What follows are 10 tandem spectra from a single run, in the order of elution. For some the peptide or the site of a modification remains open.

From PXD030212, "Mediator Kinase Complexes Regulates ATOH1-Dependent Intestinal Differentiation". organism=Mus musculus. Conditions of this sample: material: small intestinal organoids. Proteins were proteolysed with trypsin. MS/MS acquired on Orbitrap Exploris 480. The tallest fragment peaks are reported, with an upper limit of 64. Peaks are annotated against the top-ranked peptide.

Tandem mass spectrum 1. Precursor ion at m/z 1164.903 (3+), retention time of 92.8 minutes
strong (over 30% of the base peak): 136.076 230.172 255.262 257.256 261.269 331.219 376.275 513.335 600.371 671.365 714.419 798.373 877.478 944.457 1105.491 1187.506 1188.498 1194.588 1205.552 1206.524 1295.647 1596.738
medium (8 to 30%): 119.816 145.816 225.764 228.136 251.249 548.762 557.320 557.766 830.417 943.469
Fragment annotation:
ion	m/z
y1 +K(tmt)	376.275
y2 +H	513.335
y3 +S	600.371
y4 +N	714.419
y5 +Y	877.478
y8 +STQ(deam)	1194.588
y9 +T	1295.647
b1 +(tmt)-T	331.219
b3 +PQ(deam)	557.320
b4 +N	671.365
b7 +SAD	944.457
b9 +C(cam)T	1205.552
b9-H2O	1187.506
b9-NH3	1188.498
int(NL)	228.136
imm Y	136.076
intact tag	230.172
Sequences that fit:
  (tmt)-TPQ(deam)NSADC(cam)TYNLSSTLTLTSTQ(deam)YNSHK(tmt), 0.50
  (tmt)-TPQ(deam)NSADC(cam)TYNLSSTLTLTSTQYNSHK(tmt) selected as M+1, 0.30
Deamidation and a 13C precursor both add about 1 Da.

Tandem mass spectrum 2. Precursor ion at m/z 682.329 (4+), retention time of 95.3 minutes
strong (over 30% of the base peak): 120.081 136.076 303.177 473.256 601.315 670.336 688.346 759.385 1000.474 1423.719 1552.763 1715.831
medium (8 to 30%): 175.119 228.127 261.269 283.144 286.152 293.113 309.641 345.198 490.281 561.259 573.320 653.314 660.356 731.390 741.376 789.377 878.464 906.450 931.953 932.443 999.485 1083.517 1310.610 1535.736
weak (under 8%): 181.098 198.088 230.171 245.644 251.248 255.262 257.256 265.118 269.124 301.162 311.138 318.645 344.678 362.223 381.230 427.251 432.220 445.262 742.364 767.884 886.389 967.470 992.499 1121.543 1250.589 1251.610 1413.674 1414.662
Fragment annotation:
ion	m/z
y1 +R	175.119
y2 +Q	303.177
y3 +E	432.220
y4 +E	561.259
y6 +LN(deam)	789.377
y8 +PN	1000.474
y16(2+)	999.485
y2-NH3	286.152
y7-NH3	886.389
y12-CH4SO	1423.719
y13-CH4SO	1552.763
y14-CH4SO	1715.831
y16-CH4SO(2+)	967.470
imm F	120.081
imm Y	136.076
intact tag	230.171
Sequences that fit:
  (tmt)-EQQNAFYEILNM(ox)PNLN(deam)EEQR, 0.80

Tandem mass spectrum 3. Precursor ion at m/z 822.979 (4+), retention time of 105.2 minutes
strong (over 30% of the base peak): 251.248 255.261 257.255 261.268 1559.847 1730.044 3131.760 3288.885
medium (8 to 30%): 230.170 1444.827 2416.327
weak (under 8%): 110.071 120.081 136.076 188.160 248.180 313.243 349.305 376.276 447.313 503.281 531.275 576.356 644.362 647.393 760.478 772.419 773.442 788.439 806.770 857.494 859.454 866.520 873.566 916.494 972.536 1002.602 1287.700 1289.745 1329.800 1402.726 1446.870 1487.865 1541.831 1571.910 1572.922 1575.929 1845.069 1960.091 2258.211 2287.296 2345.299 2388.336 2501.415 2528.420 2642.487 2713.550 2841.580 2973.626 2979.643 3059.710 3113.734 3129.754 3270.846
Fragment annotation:
ion	m/z
y1 +K(tmt)	376.276
y2 +A	447.313
y3 +E	576.356
y4 +A	647.393
y5 +L	760.478
y6 +I	873.566
y7 +E	1002.602
y12	1730.044
y13 +D	1845.069
y14 +D	1960.091
b3 +(tmt)-N(-nh3)GF	531.275
b4 +I	644.362
b5 +Q	772.419
b6 +S	859.454
b7 +L	972.536
b8 +K(tmt)	1329.800
b9 +D	1444.827
b10 +D	1559.847
b15	2287.296
b16 +E	2416.327
b18 +IL	2642.487
b19 +A	2713.550
b10-H2O	1541.831
a3	503.281
a16	2388.336
precursor	3288.885
int(PSVSK(tmt)E)	857.494
imm F	120.081
intact tag	230.170
Sequences that fit:
  (tmt)-N(-nh3)GFIQSLK(tmt)DDPSVSK(tmt)EILAEAK(tmt), 0.70

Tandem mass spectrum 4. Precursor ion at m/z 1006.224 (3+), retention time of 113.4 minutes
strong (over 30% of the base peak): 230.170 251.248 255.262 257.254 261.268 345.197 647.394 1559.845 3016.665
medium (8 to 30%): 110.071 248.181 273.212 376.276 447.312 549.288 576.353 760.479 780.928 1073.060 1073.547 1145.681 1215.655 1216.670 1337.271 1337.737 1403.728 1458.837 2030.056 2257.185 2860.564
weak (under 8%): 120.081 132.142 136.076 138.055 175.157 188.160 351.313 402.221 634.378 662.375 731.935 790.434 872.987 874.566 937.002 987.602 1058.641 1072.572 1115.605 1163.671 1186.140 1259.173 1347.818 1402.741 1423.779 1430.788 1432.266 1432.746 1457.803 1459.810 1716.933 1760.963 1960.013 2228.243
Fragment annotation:
ion	m/z
y1 +K(tmt)	376.276
y2 +A	447.312
y3 +E	576.353
y4 +A	647.394
y5 +L	760.479
y7 +NL	987.602
y8 +A	1058.641
y9 +S	1145.681
y12 +PSQ	1457.803
b10	1559.845
b15	2030.056
b17 +NL	2257.185
precursor	3016.665
imm F	120.081
intact tag	230.170
Sequences that fit:
  (tmt)-N(-nh3)GFIQSLK(tmt)DDPSQSANLLAEAK(tmt), 0.45
  (tmt)-NGFIQ(-nh3)SLK(tmt)DDPSQSANLLAEAK(tmt), 0.20
These differ only in where the modification sits.

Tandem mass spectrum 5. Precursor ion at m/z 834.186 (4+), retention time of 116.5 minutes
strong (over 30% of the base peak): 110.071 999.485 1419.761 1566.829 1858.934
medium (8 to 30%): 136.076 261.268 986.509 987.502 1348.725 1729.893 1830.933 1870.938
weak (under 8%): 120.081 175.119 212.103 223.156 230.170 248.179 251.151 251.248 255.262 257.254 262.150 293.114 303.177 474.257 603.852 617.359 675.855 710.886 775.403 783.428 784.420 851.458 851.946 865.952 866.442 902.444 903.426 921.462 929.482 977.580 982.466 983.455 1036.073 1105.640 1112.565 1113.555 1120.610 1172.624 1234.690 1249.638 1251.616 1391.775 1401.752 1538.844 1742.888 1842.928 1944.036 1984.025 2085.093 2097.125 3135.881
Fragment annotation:
ion	m/z
y1 +R	175.119
y2 +Q	303.177
y8	999.485
y9 +L	1112.565
y10 +H	1249.638
b4	977.580
b5 +Q	1105.640
b6(2+) +Q	617.359
b7 +N(deam)	1348.725
b8 +A	1419.761
b9 +F	1566.829
b10 +Y	1729.893
b11 +E	1858.934
b12(2+) +I	986.509
b13 +L	2085.093
y8-NH3	982.466
b2-NH3	474.257
b8-H2O	1401.752
b9-NH3(2+)	775.403
b11-NH3(2+)	921.462
a8	1391.775
a9	1538.844
a11	1830.933
int(PN)	212.103
int(LH-CO)	223.156
int(LH)	251.151
int(YE)	293.114
imm H	110.071
imm F	120.081
imm Y	136.076
intact tag	230.170
Sequences that fit:
  (tmt)-FNK(tmt)EQQN(deam)AFYEILHLPNLNEEQR, 0.60
  (tmt)-FNK(tmt)EQQ(deam)NAFYEILHLPNLNEEQR, 0.35
These differ only in where the modification sits.

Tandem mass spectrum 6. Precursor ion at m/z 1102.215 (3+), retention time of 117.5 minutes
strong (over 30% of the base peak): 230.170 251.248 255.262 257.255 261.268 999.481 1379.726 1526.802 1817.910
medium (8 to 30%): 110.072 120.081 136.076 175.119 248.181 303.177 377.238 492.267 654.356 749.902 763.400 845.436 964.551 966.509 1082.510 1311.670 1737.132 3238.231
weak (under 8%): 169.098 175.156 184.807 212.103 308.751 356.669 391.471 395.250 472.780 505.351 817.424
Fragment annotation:
ion	m/z
y1 +R	175.119
y2 +Q	303.177
y8	999.481
b1 +(tmt)-F	377.238
b2 +N(deam)	492.267
b4 +K(tmt)D	964.551
b7(2+) +QQS	654.356
b9(2+) +AF	763.400
b11 +YE	1817.910
imm F	120.081
imm Y	136.076
intact tag	230.170
Sequences that fit:
  (tmt)-FN(deam)K(tmt)DQQSAFYEILNM(ox)PNLNEEQR selected as M+1, 0.85

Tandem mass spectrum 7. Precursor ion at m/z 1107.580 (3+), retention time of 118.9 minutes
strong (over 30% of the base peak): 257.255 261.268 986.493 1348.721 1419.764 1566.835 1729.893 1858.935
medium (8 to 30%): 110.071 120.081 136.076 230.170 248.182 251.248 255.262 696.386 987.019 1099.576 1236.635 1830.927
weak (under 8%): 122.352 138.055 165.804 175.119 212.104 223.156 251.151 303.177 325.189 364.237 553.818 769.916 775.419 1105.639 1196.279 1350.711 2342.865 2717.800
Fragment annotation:
ion	m/z
y1 +R	175.119
y2 +Q	303.177
y8	986.493
y9 +L	1099.576
y10 +H	1236.635
y16(2+)	987.019
b5	1105.639
b7 +QN(deam)	1348.721
b8 +A	1419.764
b9 +F	1566.835
b10 +Y	1729.893
b11 +E	1858.935
int(PN)	212.104
int(LH-CO)	223.156
int(LH)	251.151
int(LPN)	325.189
int(ILH)	364.237
imm H	110.071
imm F	120.081
imm Y	136.076
intact tag	230.170
Sequences that fit:
  (tmt)-FNK(tmt)EQQN(deam)AFYEILHLPNLTEEQR, 0.75
  (tmt)-FNK(tmt)EQQ(deam)NAFYEILHLPNLTEEQR, 0.15
These differ only in where the modification sits.

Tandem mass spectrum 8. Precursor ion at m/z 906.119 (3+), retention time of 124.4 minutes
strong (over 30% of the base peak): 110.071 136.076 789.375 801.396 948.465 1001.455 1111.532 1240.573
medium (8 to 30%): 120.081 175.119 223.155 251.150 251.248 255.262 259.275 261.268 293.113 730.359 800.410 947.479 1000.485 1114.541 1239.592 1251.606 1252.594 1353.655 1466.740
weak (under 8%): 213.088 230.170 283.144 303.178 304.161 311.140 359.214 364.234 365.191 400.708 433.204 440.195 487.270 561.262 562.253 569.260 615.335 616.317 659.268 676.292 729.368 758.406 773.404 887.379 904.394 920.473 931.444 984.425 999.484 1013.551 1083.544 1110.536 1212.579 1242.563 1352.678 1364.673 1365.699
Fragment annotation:
ion	m/z
y1 +R	175.119
y2 +Q(deam)	304.161
y3 +E	433.204
y4 +E	562.253
y5 +N	676.292
y6 +L	789.375
y7 +N(deam)	904.394
y8 +P	1001.455
y9 +L	1114.541
y10 +H	1251.606
y11 +L	1364.673
b1 +(tmt)-E	359.214
b2 +Q	487.270
b3 +Q	615.335
b4 +N	729.368
b5 +A	800.410
b6 +F	947.479
b7 +Y	1110.536
b8 +E	1239.592
b9 +I	1352.678
y5-NH3	659.268
y7-NH3	887.379
y8-NH3	984.425
int(PN(deam))	213.088
int(LH-CO)	223.155
int(LH)	251.150
int(FY-CO)	283.144
int(YE)	293.113
int(FY)	311.140
int(ILH)	364.234
int(PN(deam)LNE)	569.260
imm H	110.071
imm F	120.081
imm Y	136.076
intact tag	230.170
Sequences that fit:
  (tmt)-EQQNAFYEILHLPN(deam)LNEEQ(deam)R, 0.85
  (tmt)-EQQNAFYEILHLPN(deam)LN(deam)EEQR, 0.10
These differ only in where the modification sits.

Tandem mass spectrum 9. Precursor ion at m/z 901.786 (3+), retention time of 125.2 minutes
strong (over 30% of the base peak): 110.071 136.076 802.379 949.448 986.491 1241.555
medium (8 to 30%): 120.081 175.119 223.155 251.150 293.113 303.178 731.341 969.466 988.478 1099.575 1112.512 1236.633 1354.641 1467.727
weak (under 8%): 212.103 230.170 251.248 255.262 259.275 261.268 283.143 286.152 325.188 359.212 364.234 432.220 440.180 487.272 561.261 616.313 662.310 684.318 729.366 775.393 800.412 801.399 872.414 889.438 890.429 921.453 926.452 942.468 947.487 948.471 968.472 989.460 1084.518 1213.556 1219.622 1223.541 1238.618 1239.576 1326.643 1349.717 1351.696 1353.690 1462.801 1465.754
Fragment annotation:
ion	m/z
y1 +R	175.119
y2 +Q	303.178
y3 +E	432.220
y4 +E	561.261
y5 +T	662.310
y6 +L	775.393
y7 +N	889.438
y8 +P	986.491
y9 +L	1099.575
y10 +H	1236.633
y11 +L	1349.717
y12 +I	1462.801
b1 +(tmt)-E	359.212
b2 +Q	487.272
b3 +Q(deam)	616.313
b4 +N(deam)	731.341
b5 +A	802.379
b6 +F	949.448
b7 +Y	1112.512
b8 +E	1241.555
b9 +I	1354.641
b10 +L	1467.727
y2-NH3	286.152
y7-NH3	872.414
y8-H2O	968.472
y8-NH3	969.466
b8-H2O	1223.541
a6	921.453
a7	1084.518
a8	1213.556
a9	1326.643
int(PN)	212.103
int(LH-CO)	223.155
int(LH)	251.150
int(YE)	293.113
int(LPN)	325.188
int(ILH)	364.234
int(FYE)	440.180
int(PNLTEE)	684.318
imm H	110.071
imm F	120.081
imm Y	136.076
intact tag	230.170
Sequences that fit:
  (tmt)-EQQ(deam)N(deam)AFYEILHLPNLTEEQR, 0.95

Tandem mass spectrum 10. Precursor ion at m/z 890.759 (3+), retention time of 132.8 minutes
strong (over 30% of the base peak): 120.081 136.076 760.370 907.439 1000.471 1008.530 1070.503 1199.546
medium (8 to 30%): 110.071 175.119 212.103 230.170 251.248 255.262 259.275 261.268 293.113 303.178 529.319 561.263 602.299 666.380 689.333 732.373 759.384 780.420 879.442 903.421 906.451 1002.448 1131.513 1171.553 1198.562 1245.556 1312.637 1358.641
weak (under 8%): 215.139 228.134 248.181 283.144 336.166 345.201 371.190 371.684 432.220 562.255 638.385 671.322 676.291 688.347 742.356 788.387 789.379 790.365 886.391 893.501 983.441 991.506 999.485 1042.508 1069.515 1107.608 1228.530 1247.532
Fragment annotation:
ion	m/z
y1 +R	175.119
y2 +Q	303.178
y3 +E	432.220
y4 +E	561.263
y5 +N(deam)	676.291
y6 +L	789.379
y7 +N	903.421
y8 +P	1000.471
y9 +M	1131.513
y10 +N	1245.556
y11 +L	1358.641
b1 +(tmt)-D	345.201
b3 +QQ(deam)	602.299
b4 +S	689.333
b5 +A	760.370
b6 +F	907.439
b7 +Y	1070.503
b8 +E	1199.546
b9 +I	1312.637
y7-NH3	886.391
y8-NH3	983.441
y10-NH3	1228.530
b4-H2O	671.322
b5-H2O	742.356
a5	732.373
a6	879.442
a7	1042.508
a8	1171.553
int(PN)	212.103
int(LN)	228.134
int(YE)	293.113
imm F	120.081
imm Y	136.076
intact tag	230.170
Sequences that fit:
  (tmt)-DQQ(deam)SAFYEILNMPNLN(deam)EEQR, 0.55
  (tmt)-DQ(deam)QSAFYEILNMPNLN(deam)EEQR, 0.40
These differ only in where the modification sits.